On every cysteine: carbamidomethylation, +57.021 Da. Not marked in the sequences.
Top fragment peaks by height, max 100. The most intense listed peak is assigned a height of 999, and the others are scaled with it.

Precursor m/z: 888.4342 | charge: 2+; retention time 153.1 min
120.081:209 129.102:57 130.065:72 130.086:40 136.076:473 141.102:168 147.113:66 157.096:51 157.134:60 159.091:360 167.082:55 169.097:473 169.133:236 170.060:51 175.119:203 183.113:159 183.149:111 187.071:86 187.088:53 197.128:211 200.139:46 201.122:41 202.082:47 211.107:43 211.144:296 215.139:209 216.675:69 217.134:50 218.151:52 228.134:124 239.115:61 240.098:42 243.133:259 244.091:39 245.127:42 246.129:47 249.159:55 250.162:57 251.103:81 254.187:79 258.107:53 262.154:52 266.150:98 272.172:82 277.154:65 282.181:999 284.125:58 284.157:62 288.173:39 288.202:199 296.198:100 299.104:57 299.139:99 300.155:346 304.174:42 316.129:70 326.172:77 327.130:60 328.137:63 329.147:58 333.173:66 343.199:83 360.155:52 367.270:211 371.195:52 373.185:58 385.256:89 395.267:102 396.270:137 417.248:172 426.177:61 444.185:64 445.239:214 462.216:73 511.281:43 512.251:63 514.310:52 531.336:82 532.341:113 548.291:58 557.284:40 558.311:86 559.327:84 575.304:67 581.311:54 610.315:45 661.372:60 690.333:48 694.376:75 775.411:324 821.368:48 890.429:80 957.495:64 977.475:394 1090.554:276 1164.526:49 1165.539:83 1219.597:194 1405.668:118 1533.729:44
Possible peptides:
* LEGAWELSDNLMELR [very high, 99%]
Mods: none
Theoretical neutral mass: 1774.8560 Da
Intensity explained: 31%
Cleavages seen: 13 of 14
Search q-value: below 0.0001
Protein match: Alpha-2-macroglobulin (PMI1851, B4EZT9)
Precursor neutral mass: 1774.854 Da
Order taken from the database: L1-E2
Peak labels: 159.091 [Imm-W] | 175.119 [y1] | 215.139 [a2] | 240.098 [int(EGA-H2O)] | 243.133 [b2] | 258.107 [int(EGA)] | 288.202 [y2] | 300.155 [b3] | 343.199 [a4] | 371.195 [b4] | 417.248 [y3] | 444.185 [int(EGAW)] | 548.291 [y4] | 610.315 [y10 2+] | 661.372 [y5] | 775.411 [y6] | 890.429 [y7] | 977.475 [y8] | 1090.554 [y9] | 1219.597 [y10] | 1405.668 [y11] | 1533.729 [y13]
Probably mixed in: LNSPVVTELMDLEDAK (2+), giving 147.113 [y1] | 218.151 [y2] | 228.134 [b2] | 462.216 [y4] | 575.304 [y5] | 690.333 [y6] | 821.368 [y7]

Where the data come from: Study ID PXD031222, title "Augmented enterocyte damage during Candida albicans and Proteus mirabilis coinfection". Species listed for the study: Candida albicans and Proteus mirabilis HI4320. Sample details: strain: HI4320; medium: KBM cell culture medium; treatment: none (unconditioned medium); time: 5 h. Proteins were cut into peptides with trypsin. The instrument was Q Exactive HF.